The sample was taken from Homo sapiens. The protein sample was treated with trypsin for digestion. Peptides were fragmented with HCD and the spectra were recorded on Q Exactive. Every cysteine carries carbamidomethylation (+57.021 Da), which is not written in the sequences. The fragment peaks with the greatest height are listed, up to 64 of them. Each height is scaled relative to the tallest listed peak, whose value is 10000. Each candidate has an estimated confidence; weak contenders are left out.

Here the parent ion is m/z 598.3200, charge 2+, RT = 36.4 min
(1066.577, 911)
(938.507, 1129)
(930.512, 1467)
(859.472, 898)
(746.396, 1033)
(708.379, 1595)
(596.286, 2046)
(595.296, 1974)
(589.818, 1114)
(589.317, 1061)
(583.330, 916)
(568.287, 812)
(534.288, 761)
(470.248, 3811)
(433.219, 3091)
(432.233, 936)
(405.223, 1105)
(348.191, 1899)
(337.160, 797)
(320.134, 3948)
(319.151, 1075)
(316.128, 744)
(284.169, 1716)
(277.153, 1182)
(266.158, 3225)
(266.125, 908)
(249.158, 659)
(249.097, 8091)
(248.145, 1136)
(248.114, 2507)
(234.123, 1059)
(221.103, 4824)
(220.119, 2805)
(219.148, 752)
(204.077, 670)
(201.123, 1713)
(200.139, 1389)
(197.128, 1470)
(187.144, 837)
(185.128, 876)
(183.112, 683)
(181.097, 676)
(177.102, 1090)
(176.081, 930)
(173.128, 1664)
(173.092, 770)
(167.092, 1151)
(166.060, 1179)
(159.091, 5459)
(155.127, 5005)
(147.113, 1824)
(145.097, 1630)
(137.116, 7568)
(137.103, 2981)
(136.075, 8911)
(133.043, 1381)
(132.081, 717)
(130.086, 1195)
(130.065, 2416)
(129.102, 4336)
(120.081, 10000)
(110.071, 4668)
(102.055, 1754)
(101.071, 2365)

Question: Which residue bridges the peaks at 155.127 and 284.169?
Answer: The spacing comes out at 129.042. That corresponds to glutamate (E), residue mass 129.043.

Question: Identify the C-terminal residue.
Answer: The residue is lysine (K).

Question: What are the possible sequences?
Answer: QHALYIWEK(+8.01)
Assignment confidence: 99%

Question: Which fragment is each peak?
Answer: 136.075 immonium Y; 249.097 b2-NH3; 137.116 y1-H2O; 159.091 immonium W; 155.127 y1; 110.071 immonium H; 320.134 b3-NH3; 470.248 y3; 266.158 y2-H2O; 433.219 b4-NH3; 248.114 b2-H2O; 101.071 a1; 596.286 b5-NH3; 595.296 b5-H2O; 348.191 int. ALY; 102.055 immonium E; 284.169 y2; 708.379 b6-H2O; 930.512 y7; 277.153 int. LY; 589.818 parent-H2O++ isotope; 319.151 b3-H2O; 589.317 parent-H2O++; 746.396 y5; 432.233 b4-H2O; 583.330 y4; 266.125 b2; 859.472 y6; 185.128 int. AL; 337.160 b3; 534.288 y8++; 316.128 int. WE; 249.158 int. LY-CO

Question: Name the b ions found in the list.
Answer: b2 and b3.